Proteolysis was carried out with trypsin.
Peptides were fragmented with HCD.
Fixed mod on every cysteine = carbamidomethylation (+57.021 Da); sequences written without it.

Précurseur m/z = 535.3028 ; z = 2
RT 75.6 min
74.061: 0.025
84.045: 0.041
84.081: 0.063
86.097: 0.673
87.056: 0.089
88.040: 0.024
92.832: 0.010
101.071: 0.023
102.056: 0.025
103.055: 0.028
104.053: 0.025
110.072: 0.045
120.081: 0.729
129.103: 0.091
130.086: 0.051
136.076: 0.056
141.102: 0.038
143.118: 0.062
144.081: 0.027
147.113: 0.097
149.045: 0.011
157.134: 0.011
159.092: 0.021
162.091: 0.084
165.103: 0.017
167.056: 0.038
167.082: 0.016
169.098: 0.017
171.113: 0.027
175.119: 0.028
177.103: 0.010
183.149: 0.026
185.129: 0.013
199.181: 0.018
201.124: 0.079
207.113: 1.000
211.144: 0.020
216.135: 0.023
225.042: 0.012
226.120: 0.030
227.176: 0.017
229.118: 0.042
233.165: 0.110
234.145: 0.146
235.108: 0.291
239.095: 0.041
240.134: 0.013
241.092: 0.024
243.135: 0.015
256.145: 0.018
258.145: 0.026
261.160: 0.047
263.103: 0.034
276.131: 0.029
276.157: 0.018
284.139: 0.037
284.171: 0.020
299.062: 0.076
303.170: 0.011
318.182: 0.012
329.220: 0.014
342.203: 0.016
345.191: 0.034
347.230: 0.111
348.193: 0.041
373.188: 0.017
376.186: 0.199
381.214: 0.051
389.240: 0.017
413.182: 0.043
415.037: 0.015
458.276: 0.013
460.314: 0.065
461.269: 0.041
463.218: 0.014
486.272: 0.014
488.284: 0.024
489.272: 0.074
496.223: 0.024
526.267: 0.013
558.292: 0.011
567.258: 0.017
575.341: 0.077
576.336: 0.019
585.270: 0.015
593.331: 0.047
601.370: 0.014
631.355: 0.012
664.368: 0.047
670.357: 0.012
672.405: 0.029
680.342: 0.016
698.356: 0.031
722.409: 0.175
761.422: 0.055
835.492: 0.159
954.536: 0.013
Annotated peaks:
y1: 147.113
y2: 234.145
y3: 347.230
y4: 460.314
y5: 575.341
y6: 722.409
y7: 835.492
b2: 235.108
b3: 348.193
y1-H2O: 129.103
y1-NH3: 130.086
y2-H2O: 216.135
y3-H2O: 329.220
a2: 207.113
int IL-CO: 199.181
int LS: 201.124
int IL: 227.176
int DI: 229.118
int FL-CO: 233.165
int FL: 261.160
int FD: 263.103
int DIL: 342.203
int LFD: 376.186
int LFDI: 489.272
K-NH3 immonium: 84.081
L/I immonium: 86.097
D immonium: 88.040
F immonium: 120.081
Assignment: SFLFDILSK - very strong, 99%
Mods: none
Chemical formula: C52H80N10O14
Matched intensity: 71%
Cleavages seen: 7 of 8
Residues whose order the peaks leave open: S1-F2
Further peaks fit a co-eluting peptide: LPWETAFPAGFLEK, charge 3, m/z 535.95; its peaks: b2 211.144, y2 276.157, y3 389.240, b4 526.267, y5 593.331, y6 664.368, b6 698.356, y7 761.422